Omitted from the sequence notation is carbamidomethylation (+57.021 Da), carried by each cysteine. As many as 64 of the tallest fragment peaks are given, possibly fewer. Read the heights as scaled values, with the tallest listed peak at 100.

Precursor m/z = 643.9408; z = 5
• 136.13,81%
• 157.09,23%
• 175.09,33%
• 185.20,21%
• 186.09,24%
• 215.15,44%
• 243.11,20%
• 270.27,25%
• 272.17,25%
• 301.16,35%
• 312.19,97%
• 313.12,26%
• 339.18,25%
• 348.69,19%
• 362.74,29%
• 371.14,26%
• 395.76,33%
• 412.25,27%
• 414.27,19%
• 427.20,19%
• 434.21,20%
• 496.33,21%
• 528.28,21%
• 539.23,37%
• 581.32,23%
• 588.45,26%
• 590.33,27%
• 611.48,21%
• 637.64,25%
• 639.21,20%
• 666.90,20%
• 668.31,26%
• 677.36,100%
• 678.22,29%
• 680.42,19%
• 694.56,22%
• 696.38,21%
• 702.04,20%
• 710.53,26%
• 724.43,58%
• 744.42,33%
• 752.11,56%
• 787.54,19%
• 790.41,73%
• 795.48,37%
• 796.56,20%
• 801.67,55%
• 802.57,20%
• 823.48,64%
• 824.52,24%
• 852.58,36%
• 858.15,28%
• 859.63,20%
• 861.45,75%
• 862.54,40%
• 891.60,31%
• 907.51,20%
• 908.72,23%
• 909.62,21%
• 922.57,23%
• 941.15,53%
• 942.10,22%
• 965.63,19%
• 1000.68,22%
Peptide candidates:
  IEERPVVVDGQIVIRPMM(ox)YLALSYDHR 0.55
  IEERPVVVDGQIVIRPM(ox)MYLALSYDHR 0.40
Positional isomers that this scan does not fully resolve.
Precursor neutral mass: 3214.668 Da
Identified fragments (best match): 136.13: Y immonium, 175.09: y1, 215.15: a2, 243.11: b2, 312.19: y2, 339.18: y5++, 362.74: b6++, 395.76: y6++, 412.25: b7++, 427.20: y3, 528.28: b4, 590.33: y4, 668.31: b12++, 677.36: y5, 678.22: y5 iso1, 696.38: a6, 724.43: b6, 790.41: y6, 823.48: b7, 824.52: b7 iso1, 852.58: b15++, 861.45: y7, 862.54: y7 iso1, 891.60: y14++, 922.57: b8, 941.15: y15++

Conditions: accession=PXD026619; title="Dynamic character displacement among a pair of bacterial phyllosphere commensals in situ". The study covers Rhizobium sp. Leaf68 and Sphingomonas sp. Leaf257. Proteolysis was carried out with trypsin. Mass spectrometer Orbitrap Fusion, fragmentation HCD. MS2 resolution: low (0.5 m/z tolerance).